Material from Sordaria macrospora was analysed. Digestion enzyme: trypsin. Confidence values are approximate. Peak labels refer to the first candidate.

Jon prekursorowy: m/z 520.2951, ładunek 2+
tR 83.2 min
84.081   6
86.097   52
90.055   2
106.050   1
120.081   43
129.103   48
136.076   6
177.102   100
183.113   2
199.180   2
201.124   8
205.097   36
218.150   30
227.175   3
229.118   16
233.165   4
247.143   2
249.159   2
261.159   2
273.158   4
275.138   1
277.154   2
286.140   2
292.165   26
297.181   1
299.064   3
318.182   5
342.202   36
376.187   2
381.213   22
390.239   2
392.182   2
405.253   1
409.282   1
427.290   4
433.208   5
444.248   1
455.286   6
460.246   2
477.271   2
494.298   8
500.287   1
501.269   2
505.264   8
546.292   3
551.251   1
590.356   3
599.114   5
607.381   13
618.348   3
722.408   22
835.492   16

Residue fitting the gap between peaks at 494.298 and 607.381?
Difference 113.083, in line with leucine or isoleucine (L/I) (residue mass 113.084).

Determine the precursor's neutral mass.
1038.576 Da, found by subtracting 1.00728 from the m/z and multiplying the difference by 2.

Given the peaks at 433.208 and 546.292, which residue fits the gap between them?
Subtraction gives 113.084, which matches the residue mass of leucine or isoleucine (L/I) (113.084).

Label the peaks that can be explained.
ion	m/z
y1	90.055
y2	218.150
y3	381.213
y4	494.298
y5	607.381
y6	722.408
y7	835.492
b2	205.097
b3	318.182
b4	433.208
b5	546.292
y2-NH3	201.124
y4-NH3	477.271
y5-NH3	590.356
a2	177.102
internal LL-CO	199.180
internal LL	227.175
internal LD	229.118
internal FL-CO	233.165
internal LY-CO	249.159
internal FL	261.159
internal LY	277.154
internal YK	292.165
internal LDL	342.202
internal FLD	376.187
internal LLY	390.239
internal LYK	405.253
internal LDLL	455.286
internal DLLY	505.264
K-NH3 immonium	84.081
L/I immonium	86.097
F immonium	120.081
Y immonium	136.076

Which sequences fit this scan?
#1 GFLDLLYKA	almost certain